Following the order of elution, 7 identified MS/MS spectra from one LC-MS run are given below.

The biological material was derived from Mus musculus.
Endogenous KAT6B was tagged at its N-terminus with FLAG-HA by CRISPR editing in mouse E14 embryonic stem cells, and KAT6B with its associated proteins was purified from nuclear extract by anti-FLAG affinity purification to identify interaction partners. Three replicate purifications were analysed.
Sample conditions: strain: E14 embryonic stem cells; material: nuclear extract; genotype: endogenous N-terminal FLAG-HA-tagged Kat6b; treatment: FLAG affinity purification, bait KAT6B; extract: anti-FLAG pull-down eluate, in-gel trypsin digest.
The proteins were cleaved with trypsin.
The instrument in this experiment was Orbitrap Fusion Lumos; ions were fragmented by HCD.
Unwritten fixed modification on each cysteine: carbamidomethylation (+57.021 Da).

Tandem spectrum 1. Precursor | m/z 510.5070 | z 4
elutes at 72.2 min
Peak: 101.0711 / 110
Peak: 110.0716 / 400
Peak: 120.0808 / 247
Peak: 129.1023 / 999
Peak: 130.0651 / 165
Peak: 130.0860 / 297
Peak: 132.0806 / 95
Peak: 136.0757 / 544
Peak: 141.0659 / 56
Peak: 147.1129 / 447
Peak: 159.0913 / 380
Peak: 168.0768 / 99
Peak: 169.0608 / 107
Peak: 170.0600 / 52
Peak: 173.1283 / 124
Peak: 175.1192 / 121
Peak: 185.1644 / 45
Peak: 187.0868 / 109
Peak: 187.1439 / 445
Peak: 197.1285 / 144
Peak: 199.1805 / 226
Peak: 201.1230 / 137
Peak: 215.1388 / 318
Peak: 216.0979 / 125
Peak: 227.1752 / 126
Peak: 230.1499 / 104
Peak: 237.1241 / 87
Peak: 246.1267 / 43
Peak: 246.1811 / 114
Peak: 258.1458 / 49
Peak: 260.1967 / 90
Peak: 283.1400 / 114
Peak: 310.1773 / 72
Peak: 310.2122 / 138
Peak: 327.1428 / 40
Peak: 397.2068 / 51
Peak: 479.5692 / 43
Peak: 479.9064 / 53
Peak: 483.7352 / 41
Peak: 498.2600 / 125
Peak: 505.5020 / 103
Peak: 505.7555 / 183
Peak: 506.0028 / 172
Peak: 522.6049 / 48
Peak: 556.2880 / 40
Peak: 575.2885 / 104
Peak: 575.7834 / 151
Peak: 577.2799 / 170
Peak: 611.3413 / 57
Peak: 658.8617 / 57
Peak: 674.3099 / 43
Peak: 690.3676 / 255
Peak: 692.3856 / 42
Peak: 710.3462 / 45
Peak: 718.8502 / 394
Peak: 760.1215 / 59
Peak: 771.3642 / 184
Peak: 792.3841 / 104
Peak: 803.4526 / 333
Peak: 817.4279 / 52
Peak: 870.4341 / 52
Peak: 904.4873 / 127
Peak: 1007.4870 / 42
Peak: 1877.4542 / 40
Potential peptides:
  QGWTKPNAFHVCITSYK as its M+2 isotope (99%)
Modifications: only the fixed ones
Annotated peaks: 129.1023 -> y1-H2O; 136.0757 -> imm Y; 147.1129 -> y1; 187.1439 -> internal IT-CO; 110.0716 -> imm H; 718.8502 -> y12^2; 159.0913 -> imm W; 215.1388 -> internal IT; 130.0860 -> y1-NH3; 120.0808 -> imm F; 771.3642 -> y6; 505.7555 -> parent-NH3^4; 506.0028 -> parent-NH3^4 M+1; 575.7834 -> b10-NH3^2; 197.1285 -> internal IT-H2O; 498.2600 -> y4; 283.1400 -> internal PNA; 101.0711 -> a1; 169.0608 -> b2-NH3; 575.2885 -> b10-H2O^2; 230.1499 -> internal TK; 505.5020 -> parent-H2O^4; 168.0768 -> b2-H2O; 310.1773 -> y2; 611.3413 -> y5; 479.9064 -> y12^3 M+1; 870.4341 -> y7; 397.2068 -> y3; 710.3462 -> y12-NH3^2; 479.5692 -> y12^3; 1007.4870 -> y8

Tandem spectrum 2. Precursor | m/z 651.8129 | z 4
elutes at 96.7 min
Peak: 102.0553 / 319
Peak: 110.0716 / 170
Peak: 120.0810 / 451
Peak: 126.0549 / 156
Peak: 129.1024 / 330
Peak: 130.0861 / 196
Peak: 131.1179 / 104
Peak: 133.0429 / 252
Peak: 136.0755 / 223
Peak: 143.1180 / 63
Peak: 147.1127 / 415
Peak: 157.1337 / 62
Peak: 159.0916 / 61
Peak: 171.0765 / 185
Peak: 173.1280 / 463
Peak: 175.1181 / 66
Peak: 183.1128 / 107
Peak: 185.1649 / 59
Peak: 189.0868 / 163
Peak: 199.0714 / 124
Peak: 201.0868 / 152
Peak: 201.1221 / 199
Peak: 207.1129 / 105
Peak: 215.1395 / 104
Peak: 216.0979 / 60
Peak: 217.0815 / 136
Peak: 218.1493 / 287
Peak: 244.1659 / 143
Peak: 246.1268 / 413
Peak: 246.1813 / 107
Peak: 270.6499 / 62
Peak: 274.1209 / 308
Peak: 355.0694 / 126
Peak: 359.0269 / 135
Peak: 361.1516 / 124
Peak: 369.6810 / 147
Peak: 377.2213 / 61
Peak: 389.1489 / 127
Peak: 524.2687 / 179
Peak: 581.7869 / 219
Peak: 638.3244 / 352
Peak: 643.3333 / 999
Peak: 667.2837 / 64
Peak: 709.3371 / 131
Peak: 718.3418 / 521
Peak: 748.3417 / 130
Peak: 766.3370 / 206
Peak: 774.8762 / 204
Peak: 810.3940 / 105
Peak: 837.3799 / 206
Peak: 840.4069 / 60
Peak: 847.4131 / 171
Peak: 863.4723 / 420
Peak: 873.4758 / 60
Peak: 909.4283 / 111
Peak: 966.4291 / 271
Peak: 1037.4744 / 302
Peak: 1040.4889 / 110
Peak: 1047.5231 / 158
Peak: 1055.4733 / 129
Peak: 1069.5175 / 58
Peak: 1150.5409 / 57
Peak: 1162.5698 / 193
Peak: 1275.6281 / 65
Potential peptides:
  ESPFHSVAEALCLDSLNEKEEAK as its M+1 isotope (90%)
Modifications: only the fixed ones
Protein match: Nucleolar pre-ribosomal-associated protein 1 (Urb1, Q571H0)
Annotated peaks: 718.3418 -> y12^2; 120.0810 -> imm F; 147.1127 -> y1; 246.1268 -> internal LC-CO; 638.3244 -> y11^2; 129.1024 -> y1-H2O; 102.0553 -> a1; 274.1209 -> internal LC; 1037.4744 -> b10-H2O; 218.1493 -> y2; 966.4291 -> b9-H2O; 133.0429 -> imm C(cam); 581.7869 -> y10^2; 766.3370 -> b7-H2O; 837.3799 -> b8-H2O; 774.8762 -> y13^2; 201.1221 -> y2-NH3; 130.0861 -> y1-NH3; 1162.5698 -> y10; 524.2687 -> y9^2; 847.4131 -> y7; 110.0716 -> imm H; 189.0868 -> a2; 1047.5231 -> y9; 201.0868 -> internal AE; 217.0815 -> b2; 709.3371 -> y12-H2O^2; 1055.4733 -> b10; 389.1489 -> internal CLD; 199.0714 -> b2-H2O; 810.3940 -> y14^2; 1275.6281 -> y11; 667.2837 -> b6-H2O; 1150.5409 -> b11-H2O

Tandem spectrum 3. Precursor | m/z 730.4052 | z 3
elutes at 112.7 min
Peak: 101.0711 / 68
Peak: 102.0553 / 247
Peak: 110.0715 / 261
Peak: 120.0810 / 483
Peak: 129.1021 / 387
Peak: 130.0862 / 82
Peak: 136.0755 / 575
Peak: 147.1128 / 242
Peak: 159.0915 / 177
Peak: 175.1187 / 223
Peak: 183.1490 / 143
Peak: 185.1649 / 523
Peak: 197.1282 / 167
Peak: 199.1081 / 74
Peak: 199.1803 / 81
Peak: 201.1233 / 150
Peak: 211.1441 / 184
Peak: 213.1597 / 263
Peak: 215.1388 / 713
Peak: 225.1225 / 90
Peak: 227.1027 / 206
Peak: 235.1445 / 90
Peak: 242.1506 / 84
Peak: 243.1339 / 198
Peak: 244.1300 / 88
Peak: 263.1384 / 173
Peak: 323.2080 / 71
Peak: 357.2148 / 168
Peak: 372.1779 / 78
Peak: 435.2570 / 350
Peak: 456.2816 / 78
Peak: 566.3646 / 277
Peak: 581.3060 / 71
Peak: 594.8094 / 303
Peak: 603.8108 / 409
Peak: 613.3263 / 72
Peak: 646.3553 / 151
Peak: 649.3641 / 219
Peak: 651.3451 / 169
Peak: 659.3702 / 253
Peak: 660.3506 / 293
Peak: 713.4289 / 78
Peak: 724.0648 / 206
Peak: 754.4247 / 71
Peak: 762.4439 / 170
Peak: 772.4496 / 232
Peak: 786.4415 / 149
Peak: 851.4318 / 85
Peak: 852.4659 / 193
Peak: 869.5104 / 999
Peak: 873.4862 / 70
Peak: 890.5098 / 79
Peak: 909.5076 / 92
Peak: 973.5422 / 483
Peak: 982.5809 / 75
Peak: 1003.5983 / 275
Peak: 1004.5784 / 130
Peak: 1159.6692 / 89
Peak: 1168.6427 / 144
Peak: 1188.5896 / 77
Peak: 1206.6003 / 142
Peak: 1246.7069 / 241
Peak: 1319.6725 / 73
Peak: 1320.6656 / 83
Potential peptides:
  EIELLRHEGELPLEELLR as its M+1 isotope (99%)
Modifications: none
Annotated peaks: 869.5104 -> y7; 215.1388 -> a2; 973.5422 -> y16^2; 603.8108 -> b10^2; 435.2570 -> y7^2; 594.8094 -> b10-H2O^2; 660.3506 -> b11^2; 110.0715 -> imm H; 659.3702 -> y5; 102.0553 -> a1; 772.4496 -> y6; 175.1187 -> y1; 649.3641 -> y11^2; 724.0648 -> parent-H2O^3; 243.1339 -> b2; 852.4659 -> y14^2; 211.1441 -> internal LP; 651.3451 -> b11-H2O^2; 1168.6427 -> y10; 183.1490 -> internal LP-CO; 1206.6003 -> b10; 225.1225 -> b2-H2O; 1320.6656 -> b11 M+1; 372.1779 -> b3; 1188.5896 -> b10-H2O; 982.5809 -> y8; 1319.6725 -> b11; 873.4862 -> b7-H2O

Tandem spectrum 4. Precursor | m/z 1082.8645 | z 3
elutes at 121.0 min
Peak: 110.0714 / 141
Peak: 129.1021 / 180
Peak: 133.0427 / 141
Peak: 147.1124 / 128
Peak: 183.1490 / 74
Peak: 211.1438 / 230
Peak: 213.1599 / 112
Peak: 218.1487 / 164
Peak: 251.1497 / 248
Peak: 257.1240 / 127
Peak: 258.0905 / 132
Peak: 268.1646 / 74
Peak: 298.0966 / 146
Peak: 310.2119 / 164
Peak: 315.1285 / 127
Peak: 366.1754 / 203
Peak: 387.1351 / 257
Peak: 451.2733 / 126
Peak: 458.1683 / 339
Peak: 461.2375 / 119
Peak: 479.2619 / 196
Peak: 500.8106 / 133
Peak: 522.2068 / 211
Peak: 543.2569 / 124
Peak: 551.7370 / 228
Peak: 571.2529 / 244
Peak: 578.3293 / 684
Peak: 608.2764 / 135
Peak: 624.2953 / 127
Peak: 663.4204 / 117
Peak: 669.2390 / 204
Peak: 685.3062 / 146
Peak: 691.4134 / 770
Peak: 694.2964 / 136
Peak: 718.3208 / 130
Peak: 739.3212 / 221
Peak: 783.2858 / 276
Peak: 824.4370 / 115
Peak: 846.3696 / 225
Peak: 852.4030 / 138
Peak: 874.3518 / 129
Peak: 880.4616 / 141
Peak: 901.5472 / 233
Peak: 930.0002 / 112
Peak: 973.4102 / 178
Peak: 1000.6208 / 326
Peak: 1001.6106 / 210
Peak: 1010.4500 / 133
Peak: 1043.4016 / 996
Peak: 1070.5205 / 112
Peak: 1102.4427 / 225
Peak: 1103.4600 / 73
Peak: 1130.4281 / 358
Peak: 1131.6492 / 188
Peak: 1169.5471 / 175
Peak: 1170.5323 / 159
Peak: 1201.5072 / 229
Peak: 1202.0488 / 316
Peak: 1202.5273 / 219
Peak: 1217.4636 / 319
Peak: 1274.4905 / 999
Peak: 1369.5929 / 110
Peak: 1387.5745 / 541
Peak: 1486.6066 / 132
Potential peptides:
  LHDLVLPLVMSVQQGEVLGSSPYNSSCCR as its M+1 isotope (99%)
Modifications: only the fixed ones
Protein match: Proline-, glutamic acid- and leucine-rich protein 1 (Pelp1, Q9DBD5)
Annotated peaks: 1274.4905 -> y11; 1043.4016 -> y8; 691.4134 -> b6; 578.3293 -> b5; 1387.5745 -> y12; 1130.4281 -> y9; 1000.6208 -> b9; 1217.4636 -> y10; 783.2858 -> y6; 251.1497 -> b2; 901.5472 -> b8; 211.1438 -> internal LP; 522.2068 -> y8^2; 669.2390 -> y5; 366.1754 -> b3; 479.2619 -> b4; 1131.6492 -> b10; 310.2119 -> internal VLP; 133.0427 -> imm C(cam); 880.4616 -> b16^2; 110.0714 -> imm H; 694.2964 -> y12^2; 500.8106 -> b9^2; 257.1240 -> internal QQ; 315.1285 -> internal QGE; 451.2733 -> b8^2; 663.4204 -> a6; 930.0002 -> b17^2; 213.1599 -> internal LV; 183.1490 -> internal LP-CO

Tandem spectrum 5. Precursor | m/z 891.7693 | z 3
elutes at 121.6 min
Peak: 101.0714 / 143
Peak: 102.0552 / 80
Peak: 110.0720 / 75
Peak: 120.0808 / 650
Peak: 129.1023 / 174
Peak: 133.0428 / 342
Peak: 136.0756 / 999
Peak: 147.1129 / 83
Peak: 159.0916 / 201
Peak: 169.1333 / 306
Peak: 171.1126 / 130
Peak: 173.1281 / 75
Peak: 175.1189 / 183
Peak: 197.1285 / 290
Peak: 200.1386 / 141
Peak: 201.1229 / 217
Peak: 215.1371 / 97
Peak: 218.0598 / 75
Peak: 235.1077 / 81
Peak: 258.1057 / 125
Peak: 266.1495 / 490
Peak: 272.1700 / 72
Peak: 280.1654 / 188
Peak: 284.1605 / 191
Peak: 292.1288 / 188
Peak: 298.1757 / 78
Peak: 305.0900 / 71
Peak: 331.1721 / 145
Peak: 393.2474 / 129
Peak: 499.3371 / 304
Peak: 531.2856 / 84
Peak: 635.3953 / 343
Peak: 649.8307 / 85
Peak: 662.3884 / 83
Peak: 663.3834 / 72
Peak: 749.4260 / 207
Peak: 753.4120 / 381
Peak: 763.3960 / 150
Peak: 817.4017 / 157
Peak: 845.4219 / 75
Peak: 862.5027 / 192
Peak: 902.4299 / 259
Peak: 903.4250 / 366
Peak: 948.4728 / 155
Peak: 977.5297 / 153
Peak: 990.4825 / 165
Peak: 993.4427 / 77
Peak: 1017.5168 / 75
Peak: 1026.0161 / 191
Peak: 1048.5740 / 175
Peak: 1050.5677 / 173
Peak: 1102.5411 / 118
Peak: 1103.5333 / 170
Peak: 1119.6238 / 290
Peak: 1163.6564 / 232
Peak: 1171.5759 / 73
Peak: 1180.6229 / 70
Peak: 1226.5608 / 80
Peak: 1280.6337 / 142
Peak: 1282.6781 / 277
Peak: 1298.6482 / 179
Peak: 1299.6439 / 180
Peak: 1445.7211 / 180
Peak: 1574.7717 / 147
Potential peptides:
  LGCGSFAGSFLEYYAADISYPVRK as its M+2 isotope (99%)
Modifications: only the fixed ones
Protein match: PWWP domain-containing DNA repair factor 3A (Pwwp3a, Q6DID5)
Annotated peaks: 136.0756 -> imm Y; 120.0808 -> imm F; 133.0428 -> imm C(cam); 499.3371 -> y4; 1119.6238 -> y10; 1282.6781 -> y11; 749.4260 -> y6; 862.5027 -> y7; 292.1288 -> internal GSF; 1445.7211 -> y12; 1048.5740 -> y9; 129.1023 -> y1-H2O; 977.5297 -> y8; 1574.7717 -> y13; 171.1126 -> b2; 258.1057 -> internal AAD; 662.3884 -> y5; 147.1129 -> y1; 1226.5608 -> b12; 102.0552 -> imm E; 305.0900 -> internal CGS

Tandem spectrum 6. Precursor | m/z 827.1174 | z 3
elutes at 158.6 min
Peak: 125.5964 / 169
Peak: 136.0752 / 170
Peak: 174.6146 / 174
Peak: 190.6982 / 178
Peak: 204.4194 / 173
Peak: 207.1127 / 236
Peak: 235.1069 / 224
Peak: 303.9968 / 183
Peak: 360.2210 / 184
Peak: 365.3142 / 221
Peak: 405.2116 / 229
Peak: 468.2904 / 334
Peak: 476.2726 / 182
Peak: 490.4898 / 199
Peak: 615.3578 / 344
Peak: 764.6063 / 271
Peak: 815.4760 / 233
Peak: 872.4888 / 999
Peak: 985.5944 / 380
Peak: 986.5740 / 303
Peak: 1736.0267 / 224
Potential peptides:
  YAVAVGTLCALSSSLIGSIFPVPR as its M+1 isotope (90%)
Modifications: only the fixed ones
Protein match: Expressed sequence AU018091 (AU018091, E9PWS4)
Annotated peaks: 872.4888 -> y8; 615.3578 -> y5; 468.2904 -> y4; 207.1127 -> a2; 815.4760 -> y7; 405.2116 -> b4; 235.1069 -> b2; 136.0752 -> imm Y

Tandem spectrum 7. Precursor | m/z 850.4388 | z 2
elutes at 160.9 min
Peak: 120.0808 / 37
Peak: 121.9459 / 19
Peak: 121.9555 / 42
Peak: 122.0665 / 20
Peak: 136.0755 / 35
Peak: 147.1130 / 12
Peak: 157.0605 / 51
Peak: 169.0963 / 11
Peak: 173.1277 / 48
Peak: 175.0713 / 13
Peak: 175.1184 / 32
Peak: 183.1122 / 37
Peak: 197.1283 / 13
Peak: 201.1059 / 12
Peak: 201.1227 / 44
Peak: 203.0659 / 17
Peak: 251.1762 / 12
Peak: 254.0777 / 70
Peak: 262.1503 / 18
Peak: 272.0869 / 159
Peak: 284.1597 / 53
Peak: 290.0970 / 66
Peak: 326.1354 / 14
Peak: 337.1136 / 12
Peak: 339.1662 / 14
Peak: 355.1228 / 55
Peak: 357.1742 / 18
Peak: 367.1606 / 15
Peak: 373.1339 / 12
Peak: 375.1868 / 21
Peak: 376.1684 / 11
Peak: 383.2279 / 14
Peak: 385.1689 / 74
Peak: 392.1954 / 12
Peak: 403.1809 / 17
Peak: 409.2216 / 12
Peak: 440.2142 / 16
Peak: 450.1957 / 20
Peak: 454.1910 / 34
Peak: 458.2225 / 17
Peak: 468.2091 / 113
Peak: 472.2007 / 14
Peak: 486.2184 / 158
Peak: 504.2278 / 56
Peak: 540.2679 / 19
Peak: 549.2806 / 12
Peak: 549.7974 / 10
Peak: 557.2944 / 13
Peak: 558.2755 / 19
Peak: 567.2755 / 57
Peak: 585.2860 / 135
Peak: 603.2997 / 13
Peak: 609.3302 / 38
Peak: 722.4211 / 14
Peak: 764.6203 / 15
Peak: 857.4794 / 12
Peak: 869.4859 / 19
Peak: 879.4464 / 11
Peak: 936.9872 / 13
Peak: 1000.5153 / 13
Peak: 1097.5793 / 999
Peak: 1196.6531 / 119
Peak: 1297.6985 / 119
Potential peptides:
  N(deam)SSLTVPMFLSLFSR (99%)
Modifications: deamidation on N1
Mass error: -1.2 ppm
Protein match: Myb-binding protein 1A (Mybbp1a, Q7TPV4)
Annotated peaks: 1097.5793 -> y9; 272.0869 -> b3-H2O; 486.2184 -> b5-H2O; 585.2860 -> b6-H2O; 1196.6531 -> y10; 1297.6985 -> y11; 385.1689 -> b4-H2O; 290.0970 -> b3; 504.2278 -> b5; 173.1277 -> internal SL-CO; 201.1227 -> internal SL; 609.3302 -> y5; 120.0808 -> imm F; 183.1122 -> internal SL-H2O; 175.1184 -> y1; 375.1868 -> a4; 869.4859 -> y7; 262.1503 -> y2; 403.1809 -> b4; 203.0659 -> b2; 722.4211 -> y6; 197.1283 -> internal VP; 603.2997 -> b6; 175.0713 -> a2; 1000.5153 -> y8; 409.2216 -> y3; 392.1954 -> y3-NH3; 376.1684 -> internal PMF